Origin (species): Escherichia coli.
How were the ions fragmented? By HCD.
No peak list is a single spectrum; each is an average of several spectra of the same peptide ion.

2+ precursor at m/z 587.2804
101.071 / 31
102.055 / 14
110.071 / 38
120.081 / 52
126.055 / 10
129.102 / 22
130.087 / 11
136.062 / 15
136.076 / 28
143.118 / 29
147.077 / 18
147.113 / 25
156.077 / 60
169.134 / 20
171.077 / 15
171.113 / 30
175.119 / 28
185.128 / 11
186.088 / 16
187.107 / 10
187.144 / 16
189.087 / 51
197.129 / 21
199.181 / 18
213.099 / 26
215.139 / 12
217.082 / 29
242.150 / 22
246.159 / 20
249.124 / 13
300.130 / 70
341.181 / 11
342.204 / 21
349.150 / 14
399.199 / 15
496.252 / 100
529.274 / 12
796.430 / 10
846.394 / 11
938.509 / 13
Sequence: SEQGYIPVSGH (confidence 99%)
PTMs: none
Matched intensity: 56%
Bond coverage: 6 of 10
Species: Escherichia coli
Order not shown by the fragments: S1-E2, Q3-I6
Peak assignments: 156.077 -> y1 | 213.099 -> y2 | 300.130 -> y3 | 399.199 -> y4 | 496.252 -> y5 | 217.082 -> b2 | 189.087 -> a2 | 169.134 -> PV-CO internal | 186.088 -> QG internal | 187.107 -> VS internal | 197.129 -> PV internal | 341.181 -> PVSG internal | 349.150 -> QGY internal | 101.071 -> immonium Q | 102.055 -> immonium E | 110.071 -> immonium H | 136.076 -> immonium Y